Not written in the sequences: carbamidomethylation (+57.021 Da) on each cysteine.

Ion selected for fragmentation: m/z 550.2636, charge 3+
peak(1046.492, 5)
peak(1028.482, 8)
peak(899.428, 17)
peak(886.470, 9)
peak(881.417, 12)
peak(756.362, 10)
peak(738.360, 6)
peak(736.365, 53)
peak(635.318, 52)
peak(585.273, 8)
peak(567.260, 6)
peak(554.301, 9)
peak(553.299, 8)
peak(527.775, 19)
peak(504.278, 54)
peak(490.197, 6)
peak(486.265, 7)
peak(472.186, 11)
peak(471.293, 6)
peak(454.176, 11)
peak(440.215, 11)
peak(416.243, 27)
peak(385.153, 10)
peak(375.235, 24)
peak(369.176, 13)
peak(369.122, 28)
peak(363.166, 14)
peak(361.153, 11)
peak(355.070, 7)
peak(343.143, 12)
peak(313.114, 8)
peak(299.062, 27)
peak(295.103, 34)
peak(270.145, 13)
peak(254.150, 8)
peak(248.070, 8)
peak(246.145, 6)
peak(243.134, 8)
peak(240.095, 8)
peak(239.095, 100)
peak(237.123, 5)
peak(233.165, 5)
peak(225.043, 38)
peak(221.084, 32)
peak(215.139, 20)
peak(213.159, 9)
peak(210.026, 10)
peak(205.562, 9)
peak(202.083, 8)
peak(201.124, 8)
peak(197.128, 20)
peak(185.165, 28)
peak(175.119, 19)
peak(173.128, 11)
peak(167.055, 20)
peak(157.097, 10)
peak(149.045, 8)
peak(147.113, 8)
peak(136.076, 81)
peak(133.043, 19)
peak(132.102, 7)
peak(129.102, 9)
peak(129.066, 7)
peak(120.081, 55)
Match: EICSLFYTMESLR, probability 99%
Mods: only the fixed ones | Explained intensity: 43% | Bonds covered: 9 of 12 | Source protein: NACHT, LRR and PYD domains-containing protein 11 (NLRP11, P59045) | Protein's organism: Homo sapiens | Stretches of unproven order: E1-I2, C3-S4, S11-L12
Annotation: 120.081 imm. F, 133.043 imm. C(cam), 136.076 imm. Y, 175.119 y1+, 215.139 a2+, 243.134 b2+, 343.143 internal ICS-H2O, 361.153 internal ICS, 375.235 y3+, 385.153 b3-H2O+, 472.186 b4-H2O+, 486.265 y4-H2O+, 490.197 b4+, 504.278 y4+, 585.273 b5-H2O+, 635.318 y5+, 736.365 y6+, 881.417 y7-H2O+, 899.428 y7+, 1028.482 y8-H2O+, 1046.492 y8+

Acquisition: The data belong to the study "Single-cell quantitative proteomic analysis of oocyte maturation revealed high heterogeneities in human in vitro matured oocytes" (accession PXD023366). The sample is from Homo sapiens. Experimental condition: material: oocyte (single cell); time: metaphase II; treatment: in vivo maturation. Digestion: trypsin. Instrument and fragmentation method: Q Exactive HF, HCD.